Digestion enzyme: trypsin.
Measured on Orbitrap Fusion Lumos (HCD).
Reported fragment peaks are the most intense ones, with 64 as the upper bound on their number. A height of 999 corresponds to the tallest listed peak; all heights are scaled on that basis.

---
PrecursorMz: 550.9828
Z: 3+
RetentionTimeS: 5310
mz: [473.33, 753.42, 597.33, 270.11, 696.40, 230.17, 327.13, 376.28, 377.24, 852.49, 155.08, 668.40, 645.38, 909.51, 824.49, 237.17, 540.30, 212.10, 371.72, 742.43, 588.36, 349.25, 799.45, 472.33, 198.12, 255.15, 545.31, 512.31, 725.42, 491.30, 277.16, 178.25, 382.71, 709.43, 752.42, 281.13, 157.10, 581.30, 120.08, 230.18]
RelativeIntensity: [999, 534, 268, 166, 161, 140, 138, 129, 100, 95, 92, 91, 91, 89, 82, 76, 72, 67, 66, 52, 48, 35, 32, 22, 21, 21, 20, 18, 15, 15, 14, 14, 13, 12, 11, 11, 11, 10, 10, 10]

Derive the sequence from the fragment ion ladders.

Neutral mass 1649.927 Da (precursor m/z 550.9828, 3+).

y-ion series, C-terminus onward, starting at 19.018 (water plus a proton):
y1 376.28: +357.26 = K(+229.16)
y2 473.33: +97.05 = P
y3 588.36: +115.03 = D
y4 645.38: +57.02 = G
y5 742.43: +97.05 = P
y6 799.45: +57.02 = G
Subtracting the last y ion from MH+: 851.48 = a stretch that the mass alone does not identify

Beginning at a proton (1.007), read the b ions from the N-terminus:
b1 377.24: +376.23 = F with the terminal +229.16
b2 540.30: +163.06 = Y
b3 597.33: +57.03 = G
b4 696.40: +99.07 = V
b5 753.42: +57.02 = G
b6 852.49: +99.07 = V
b7 909.51: +57.02 = G

Match: (+229.16)-FYGVGVGPGDPK(+229.16), calculated mass 1649.918 Da.

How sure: almost certain, 99%
Fragment matches:
120.08	immonium F
155.08	int. GP
157.10	int. GV
212.10	int. GPG
230.17	tag ion
237.17	y2++
270.11	int. PGD
327.13	int. GPGD
349.25	a1
371.72	y5++
376.28	y1
377.24	b1
473.33	y2
512.31	a2
540.30	b2
588.36	y3
597.33	b3
645.38	y4
668.40	a4
696.40	b4
725.42	a5
742.43	y5
753.42	b5
799.45	y6
824.49	a6
852.49	b6
909.51	b7